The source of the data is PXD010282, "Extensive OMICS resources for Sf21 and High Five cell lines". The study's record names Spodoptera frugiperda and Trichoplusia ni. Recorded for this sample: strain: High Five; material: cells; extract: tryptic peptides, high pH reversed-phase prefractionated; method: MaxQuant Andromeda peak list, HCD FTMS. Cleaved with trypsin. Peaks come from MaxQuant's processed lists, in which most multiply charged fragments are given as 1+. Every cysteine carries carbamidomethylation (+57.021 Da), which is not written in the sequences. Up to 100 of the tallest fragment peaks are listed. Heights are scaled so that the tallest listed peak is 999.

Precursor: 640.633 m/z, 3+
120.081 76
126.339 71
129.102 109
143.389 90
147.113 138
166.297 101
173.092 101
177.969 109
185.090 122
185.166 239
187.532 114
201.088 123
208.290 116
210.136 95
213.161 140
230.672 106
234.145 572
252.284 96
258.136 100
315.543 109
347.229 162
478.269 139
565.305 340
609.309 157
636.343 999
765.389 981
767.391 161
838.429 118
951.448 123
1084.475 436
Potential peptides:
  LVQHMSASDDAEASMISK (confidence 99%)
Intensity explained: 75%; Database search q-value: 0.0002; Precursor neutral mass: 1918.877 Da; Stretches of unproven order: L1-V2, Q3-M5, S6-A7, S8-D9, S14-M15
Ion assignments:
- y1-H2O, 129.102
- y1, 147.113
- internal AE-CO, 173.092
- a2, 185.166
- internal AE, 201.088
- b2, 213.161
- y2, 234.145
- y3, 347.229
- y5, 565.305
- b5, 609.309
- y6, 636.343
- y7, 765.389
- b7, 767.391
- y9, 951.448
- b10, 1084.475